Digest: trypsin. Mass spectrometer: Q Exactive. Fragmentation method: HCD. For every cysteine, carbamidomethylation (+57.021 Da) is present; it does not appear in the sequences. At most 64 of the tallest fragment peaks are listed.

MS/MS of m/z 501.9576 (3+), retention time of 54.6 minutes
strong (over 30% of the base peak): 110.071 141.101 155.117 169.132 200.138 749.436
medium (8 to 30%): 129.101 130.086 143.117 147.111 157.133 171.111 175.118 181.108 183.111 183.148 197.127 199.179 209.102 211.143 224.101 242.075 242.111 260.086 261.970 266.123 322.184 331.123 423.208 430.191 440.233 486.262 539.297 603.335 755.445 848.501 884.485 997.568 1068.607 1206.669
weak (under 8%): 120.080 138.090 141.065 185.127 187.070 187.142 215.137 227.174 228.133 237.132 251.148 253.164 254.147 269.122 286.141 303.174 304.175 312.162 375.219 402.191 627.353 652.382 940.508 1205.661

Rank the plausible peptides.
ILGSDAVVPLVHQR
Confidence in the match: secure

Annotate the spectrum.
  175.118 y1
  303.174 y2
  440.233 y3
  539.297 y4
  652.382 y5
  749.436 y6
  375.219 y6++
  848.501 y7
  227.174 b2
  423.208 y3-NH3
  199.179 a2
  242.075 int. GSD-H2O
  260.086 int. GSD
  331.123 int. GSDA
  110.071 immonium H

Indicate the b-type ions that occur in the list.
b2.